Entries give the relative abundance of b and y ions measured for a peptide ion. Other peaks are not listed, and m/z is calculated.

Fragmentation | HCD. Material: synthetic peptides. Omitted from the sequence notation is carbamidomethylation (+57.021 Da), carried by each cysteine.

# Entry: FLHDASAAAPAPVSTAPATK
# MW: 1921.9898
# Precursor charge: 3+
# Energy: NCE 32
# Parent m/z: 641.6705
m/z  Rel. Int.  ion
147.113  16  y1
248.160  7  y2
407.198  6  b8 2+
416.250  47  y4
436.248  86  y9 2+
442.717  7  b9 2+
487.287  13  y5
491.243  10  b10 2+
520.293  10  y11 2+
584.283  14  b5
588.335  16  y6
671.315  14  b6
675.367  81  y7
742.352  23  b7
774.436  25  y8
813.389  69  b8
871.488  100  y9
884.426  80  b9
942.525  14  y10
1039.578  16  y11
1052.516  14  b11
//

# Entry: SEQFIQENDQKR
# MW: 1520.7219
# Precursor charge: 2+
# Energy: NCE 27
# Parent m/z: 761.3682
m/z  Rel. Int.  ion
175.119  24  y1
217.082  13  b2
303.214  5  y2
345.140  37  b3
431.272  12  y3
459.225  2  y7 2+
492.209  48  b4
515.767  5  y8 2+
546.299  7  y4
589.302  33  y9 2+
605.293  16  b5
653.331  54  y10 2+
660.342  18  y5
717.852  8  y11 2+
733.352  5  b6
789.385  40  y6
862.394  6  b7
917.444  100  y7
1030.528  60  y8
1091.464  3  b9
1177.596  43  y9
1305.655  9  y10
1347.618  5  b11
//

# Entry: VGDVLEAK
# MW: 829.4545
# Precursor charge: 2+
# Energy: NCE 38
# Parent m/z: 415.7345
m/z  Rel. Int.  ion
147.113  74  y1
157.097  38  b2
218.150  99  y2
272.124  100  b3
347.193  38  y3
460.277  33  y4
559.345  16  y5
674.372  10  y6
731.393  51  y7
//

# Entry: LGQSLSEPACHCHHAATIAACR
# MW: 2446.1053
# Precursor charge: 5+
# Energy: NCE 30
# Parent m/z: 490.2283
m/z  Rel. Int.  ion
171.113  9  b2
175.119  11  y1
203.597  4  y3 2+
239.116  9  y4 2+
295.658  1  y5 2+
299.171  15  b3
335.150  26  y2
386.203  22  b4
406.187  69  y3
477.224  69  y4
485.748  12  y9 2+
499.287  5  b5
545.906  7  y14 3+
554.277  3  y10 2+
578.257  100  y15 3+
586.320  1  b6
590.308  10  y5
619.942  2  b17 3+
621.272  2  y16 3+
634.293  4  y11 2+
650.282  12  y17 3+
691.356  13  y6
702.822  7  y12 2+
762.393  19  y7
782.838  11  y13 2+
818.356  10  y14 2+
833.430  16  y8
843.367  1  b15 2+
866.883  16  y15 2+
878.886  1  b16 2+
929.410  2  b17 2+
970.489  4  y9
//

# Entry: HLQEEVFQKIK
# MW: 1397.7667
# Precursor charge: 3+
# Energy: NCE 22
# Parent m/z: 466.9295
m/z  Rel. Int.  ion
147.113  16  y1
251.150  16  b2
254.629  2  b4 2+
258.679  4  y4 2+
260.197  5  y2
319.151  24  b5 2+
332.213  43  y5 2+
368.685  7  b6 2+
379.209  9  b3
381.747  42  y6 2+
388.292  13  y3
442.219  3  b7 2+
446.269  11  y7 2+
508.251  37  b4
510.790  2  y8 2+
516.350  39  y4
570.296  3  b9 2+
574.819  14  y9 2+
626.838  28  b10 2+
631.361  22  y10 2+
637.294  100  b5
663.419  90  y5
736.362  45  b6
762.487  19  y6
883.431  6  b7
891.530  3  y7
1011.489  5  b8
1139.584  2  b9
//

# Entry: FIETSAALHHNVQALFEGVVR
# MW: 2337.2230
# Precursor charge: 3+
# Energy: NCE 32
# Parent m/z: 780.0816
m/z  Rel. Int.  ion
175.119  14  y1
261.160  56  b2
274.187  3  y2
390.202  14  b3
430.277  25  y4
491.250  3  b4
559.320  14  y5
559.322  14  y10 2+
578.282  1  b5
611.304  5  b11 2+
660.838  3  b12 2+
684.873  20  y12 2+
706.388  32  y6
720.356  1  b7
724.868  5  b13 2+
753.402  40  y13 2+
760.386  6  b14 2+
809.944  10  y14 2+
816.928  2  b15 2+
819.472  20  y7
845.463  16  y15 2+
880.981  22  y16 2+
890.509  32  y8
924.497  32  y17 2+
970.499  2  b9
975.021  55  y18 2+
1018.568  31  y9
1039.542  100  y19 2+
1096.085  8  y20 2+
1117.636  18  y10
1221.601  2  b11
1231.679  41  y11
1320.670  2  b12
1368.738  45  y12
1505.797  13  y13
//

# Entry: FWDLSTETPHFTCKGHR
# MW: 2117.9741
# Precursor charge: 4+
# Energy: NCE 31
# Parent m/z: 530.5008
m/z  Rel. Int.  ion
175.119  14  y1
334.155  23  b2
348.172  2  y8 3+
369.199  6  y3
380.522  3  y9 3+
449.182  15  b3
453.224  2  y7 2+
490.902  3  y12 3+
519.912  6  y13 3+
521.754  22  y8 2+
570.280  54  y9 2+
620.804  27  y10 2+
685.325  23  y11 2+
735.849  32  y12 2+
758.373  11  y6
779.365  100  y13 2+
835.907  12  y14 2+
893.420  6  y15 2+
905.441  13  y7
1139.553  8  y9
1240.600  2  y10
//

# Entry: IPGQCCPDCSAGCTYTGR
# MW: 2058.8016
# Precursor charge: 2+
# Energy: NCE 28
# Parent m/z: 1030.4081
m/z  Rel. Int.  ion
175.119  2  y1
211.144  2  b2
232.140  3  y2
333.188  3  y3
396.224  6  b4
496.251  3  y4
556.255  6  b5
597.299  6  y5
716.285  3  b6
814.351  8  y7
832.800  2  y14 2+
885.388  5  y8
925.340  9  y16 2+
928.365  10  b8
972.420  8  y9
973.866  100  y17 2+
1132.451  12  y10
1344.531  16  y12
1504.561  2  y13
//

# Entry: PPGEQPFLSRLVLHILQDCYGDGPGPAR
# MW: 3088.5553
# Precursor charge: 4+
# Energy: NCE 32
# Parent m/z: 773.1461
m/z  Rel. Int.  ion
175.119  19  y1
195.113  4  b2
246.156  1  y2
249.145  6  y5 2+
277.656  4  y6 2+
343.209  10  y3
381.177  5  b4
400.230  10  y4
445.212  4  y9 2+
497.283  24  y5
509.235  6  b5
524.628  67  b14 3+
554.305  98  y6
562.323  22  b15 3+
600.017  15  b16 3+
611.833  2  b11 2+
642.703  23  b17 3+
646.770  4  y12 2+
661.367  17  b12 2+
669.331  17  y7
681.046  40  b18 3+
703.312  2  y13 2+
717.909  63  b13 2+
726.353  61  y8
734.389  12  b19 3+
759.854  3  y14 2+
779.743  4  y21 3+
786.438  100  b14 2+
842.980  30  b15 2+
846.093  8  b22 3+
889.416  25  y9
899.522  13  b16 2+
963.552  6  b17 2+
998.175  14  y27 3+
1021.065  8  b18 2+
1049.447  16  y10
1164.474  24  y11
1292.532  18  y12
1405.616  10  y13
//